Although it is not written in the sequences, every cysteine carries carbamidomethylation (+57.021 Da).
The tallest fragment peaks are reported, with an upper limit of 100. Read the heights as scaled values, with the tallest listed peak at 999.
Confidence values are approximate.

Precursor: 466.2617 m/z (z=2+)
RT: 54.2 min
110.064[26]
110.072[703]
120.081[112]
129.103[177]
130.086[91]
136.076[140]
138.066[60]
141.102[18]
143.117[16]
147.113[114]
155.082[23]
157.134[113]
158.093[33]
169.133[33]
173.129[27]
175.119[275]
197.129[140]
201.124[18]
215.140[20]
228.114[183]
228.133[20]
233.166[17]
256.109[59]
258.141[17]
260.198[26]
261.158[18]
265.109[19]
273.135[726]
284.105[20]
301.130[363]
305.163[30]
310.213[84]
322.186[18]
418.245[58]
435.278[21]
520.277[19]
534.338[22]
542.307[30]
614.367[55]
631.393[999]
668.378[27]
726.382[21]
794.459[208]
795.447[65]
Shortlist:
1. HYPVLFR	99%
Theoretical neutral mass: 930.5076 Da; Precursor error: +1.4 ppm; Backbone bonds with an ion: 6 of 6; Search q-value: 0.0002; Source protein: Glycine cleavage system P protein (LOC101260070, A0A3Q7HQA3); Organism: Solanum lycopersicum; Observed mass: 930.509 Da; Stretches of unproven order: none
Identified fragments: y5 at 631.393 | a2 at 273.135 | imm(H) at 110.072 | b2 at 301.130 | y1 at 175.119 | y6 at 794.459 | imm(Y) at 136.076 | int. PV at 197.129 | imm(F) at 120.081 | int. PVL at 310.213 | y3-17 at 418.245 | y5-17 at 614.367 | int. PV-28 at 169.133 | y1-17 at 158.093 | y2-17 at 305.163 | y4 at 534.338 | y3 at 435.278 | int. LF at 261.158 | y2 at 322.186 | int. LF-28 at 233.166

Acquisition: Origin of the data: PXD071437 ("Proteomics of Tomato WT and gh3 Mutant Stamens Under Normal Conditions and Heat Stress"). Taxonomy: Solanum lycopersicum. Proteolysis: trypsin. Measurements were performed with Q Exactive as the instrument.